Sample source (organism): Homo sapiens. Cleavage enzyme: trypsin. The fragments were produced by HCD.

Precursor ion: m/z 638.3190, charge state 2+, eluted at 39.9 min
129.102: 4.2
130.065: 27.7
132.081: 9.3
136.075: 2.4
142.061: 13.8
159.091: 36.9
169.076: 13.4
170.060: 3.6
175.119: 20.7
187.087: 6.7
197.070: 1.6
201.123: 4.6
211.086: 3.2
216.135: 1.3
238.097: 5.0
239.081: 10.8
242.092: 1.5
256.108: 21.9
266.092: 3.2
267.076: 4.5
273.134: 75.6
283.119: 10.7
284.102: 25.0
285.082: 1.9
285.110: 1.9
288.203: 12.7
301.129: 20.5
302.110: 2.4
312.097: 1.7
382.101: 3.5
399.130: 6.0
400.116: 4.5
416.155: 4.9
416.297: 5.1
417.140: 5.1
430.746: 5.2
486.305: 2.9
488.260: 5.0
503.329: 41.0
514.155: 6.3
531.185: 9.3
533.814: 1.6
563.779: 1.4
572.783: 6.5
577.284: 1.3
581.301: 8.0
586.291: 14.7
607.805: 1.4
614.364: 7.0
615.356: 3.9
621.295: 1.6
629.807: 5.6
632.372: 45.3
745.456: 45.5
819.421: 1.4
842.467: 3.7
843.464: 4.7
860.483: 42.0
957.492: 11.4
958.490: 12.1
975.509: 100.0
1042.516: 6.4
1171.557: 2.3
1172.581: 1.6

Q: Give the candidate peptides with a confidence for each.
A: NWDDIESKLR
How sure: 99%

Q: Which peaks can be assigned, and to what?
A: {"159.091": "Imm-W", "175.119": "y1", "216.135": "int SK", "273.134": "a2", "283.119": "b2-H2O", "284.102": "b2-NH3", "288.203": "y2", "301.129": "b2", "399.130": "b3-NH3", "416.155": "b3", "416.297": "y3", "417.140": "int WDD", "430.746": "y7++", "486.305": "y4-NH3", "488.260": "y8++", "503.329": "y4", "514.155": "b4-NH3", "531.185": "b4", "572.783": "y9-NH3++", "581.301": "y9++", "614.364": "y5-H2O", "629.807": "parent-NH3++", "632.372": "y5", "745.456": "y6", "842.467": "y7-H2O", "843.464": "y7-NH3", "860.483": "y7", "957.492": "y8-H2O", "958.490": "y8-NH3", "975.509": "y8"}

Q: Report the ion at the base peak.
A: The ion y8 gives the peak at m/z 975.509; it corresponds to the last 8 residues (DDIESKLR), charge 1+.

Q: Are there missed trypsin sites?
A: 1: after K8.

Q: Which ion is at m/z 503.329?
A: m/z 503.329, ion y4, the last 4 residues (SKLR), charge 1+.